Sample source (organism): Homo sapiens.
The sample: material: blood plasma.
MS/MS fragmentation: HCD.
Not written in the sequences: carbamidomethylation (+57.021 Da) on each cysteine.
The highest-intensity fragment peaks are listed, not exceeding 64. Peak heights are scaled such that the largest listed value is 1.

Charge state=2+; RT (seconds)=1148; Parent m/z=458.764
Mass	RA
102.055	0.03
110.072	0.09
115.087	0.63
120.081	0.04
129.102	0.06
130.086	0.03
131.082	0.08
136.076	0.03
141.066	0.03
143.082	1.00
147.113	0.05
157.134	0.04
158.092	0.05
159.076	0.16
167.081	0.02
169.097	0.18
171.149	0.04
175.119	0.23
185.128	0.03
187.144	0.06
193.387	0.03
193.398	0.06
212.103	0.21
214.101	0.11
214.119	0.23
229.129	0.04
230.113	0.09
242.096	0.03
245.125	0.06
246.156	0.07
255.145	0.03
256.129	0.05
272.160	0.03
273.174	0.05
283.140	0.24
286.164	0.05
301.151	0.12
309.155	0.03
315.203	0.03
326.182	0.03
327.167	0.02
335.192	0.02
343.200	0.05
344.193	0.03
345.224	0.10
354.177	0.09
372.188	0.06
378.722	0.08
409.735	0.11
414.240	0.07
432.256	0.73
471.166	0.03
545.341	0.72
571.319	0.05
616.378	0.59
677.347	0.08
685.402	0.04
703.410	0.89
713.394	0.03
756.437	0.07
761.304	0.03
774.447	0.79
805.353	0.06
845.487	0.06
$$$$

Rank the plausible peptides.
AAASAISVAR
Match confidence: confident
Competing matches: nothing close

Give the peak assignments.
115.09 a2
131.08 internal AS-CO
141.07 internal AS-H2O
143.08 b2
157.13 internal AI-CO
158.09 y1-NH3
159.08 internal AS
175.12 y1
185.13 internal AI
212.10 internal AAS-H2O
214.12 b3
229.13 y2-NH3
230.11 internal AAS
246.16 y2
272.16 internal SAI
273.17 y5++
283.14 b4-H2O
301.15 b4
343.20 y7-H2O++
344.19 a5
345.22 y3
354.18 b5-H2O
372.19 b5
378.72 y8-H2O++
432.26 y4
545.34 y5
616.38 y6
685.40 y7-H2O
703.41 y7
756.44 y8-H2O
774.45 y8
845.49 y9